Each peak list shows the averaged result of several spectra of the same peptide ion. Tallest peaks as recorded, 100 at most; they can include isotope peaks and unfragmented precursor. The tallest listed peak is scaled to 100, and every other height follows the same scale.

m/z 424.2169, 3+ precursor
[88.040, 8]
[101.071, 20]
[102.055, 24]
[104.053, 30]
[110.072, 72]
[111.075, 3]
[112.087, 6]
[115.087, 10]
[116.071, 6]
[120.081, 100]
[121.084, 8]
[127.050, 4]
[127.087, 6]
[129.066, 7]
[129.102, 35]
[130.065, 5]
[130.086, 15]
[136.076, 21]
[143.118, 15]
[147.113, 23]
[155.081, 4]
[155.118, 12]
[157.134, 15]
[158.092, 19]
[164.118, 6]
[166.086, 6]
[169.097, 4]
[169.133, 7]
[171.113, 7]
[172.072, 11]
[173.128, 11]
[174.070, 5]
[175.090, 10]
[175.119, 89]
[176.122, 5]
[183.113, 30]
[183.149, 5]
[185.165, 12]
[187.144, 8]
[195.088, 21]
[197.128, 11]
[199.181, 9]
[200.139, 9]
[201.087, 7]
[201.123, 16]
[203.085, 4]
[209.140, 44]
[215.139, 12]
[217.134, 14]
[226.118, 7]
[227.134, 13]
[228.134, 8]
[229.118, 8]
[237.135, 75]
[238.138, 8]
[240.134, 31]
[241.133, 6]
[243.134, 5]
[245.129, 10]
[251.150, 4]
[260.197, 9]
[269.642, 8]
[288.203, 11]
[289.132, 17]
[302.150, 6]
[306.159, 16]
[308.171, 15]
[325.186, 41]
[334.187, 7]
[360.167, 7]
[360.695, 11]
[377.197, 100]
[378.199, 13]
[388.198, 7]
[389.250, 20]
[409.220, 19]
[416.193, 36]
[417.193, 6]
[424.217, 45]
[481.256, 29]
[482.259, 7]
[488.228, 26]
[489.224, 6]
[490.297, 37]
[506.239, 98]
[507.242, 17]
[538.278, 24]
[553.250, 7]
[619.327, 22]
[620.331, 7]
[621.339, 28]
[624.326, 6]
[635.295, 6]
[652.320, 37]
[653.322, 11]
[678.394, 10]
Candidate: HVPFGNIEAMR
Estimated confidence: almost certain, 99%
Not ruled out: none
Elemental formula: C56H87N17O15S
Calculated monoisotopic mass: 1269.6288 Da
Intensity explained: 65%
Bond coverage: 9 of 10
From protein: Putrescine aminotransferase (patA, P42588)
Organism: Escherichia coli
Assigned peaks: 102.06 immonium E, 104.05 immonium M, 110.07 immonium H, 111.08 immonium H isotope, 112.09 immonium R-NH3, 120.08 immonium F, 121.08 immonium F isotope, 158.09 y1-NH3, 169.13 internal-VP-CO, 172.07 internal-GN, 175.09 internal-AM-CO, 175.12 y1, 176.12 y1 isotope, 197.13 internal-VP, 200.14 internal-NI-CO, 201.09 internal-EA, 203.09 internal-AM, 209.14 a2, 215.14 internal-IE-CO, 217.13 internal-PF-CO, 228.13 internal-NI, 237.14 b2, 238.14 b2 isotope, 241.13 b4++, 243.13 internal-IE, 245.13 internal-PF, 269.64 b5++, 289.13 y2-NH3, 302.15 internal-PFG, 306.16 y2, 334.19 b3, 360.17 y3-NH3, 377.20 y3, 378.20 y3 isotope, 416.19 internal-PFGN, 417.19 internal-PFGN isotope, 424.22 prec+++, 481.26 b4, 482.26 b4 isotope, 488.23 y4-H2O, 489.22 y4-H2O isotope, 506.24 y4, 507.24 y4 isotope, 538.28 b5, 619.33 y5, 620.33 y5 isotope, 624.33 a6, 635.30 b6-NH3, 652.32 b6, 653.32 b6 isotope

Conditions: Species of origin: Escherichia coli. For these spectra the fragmentation method was HCD.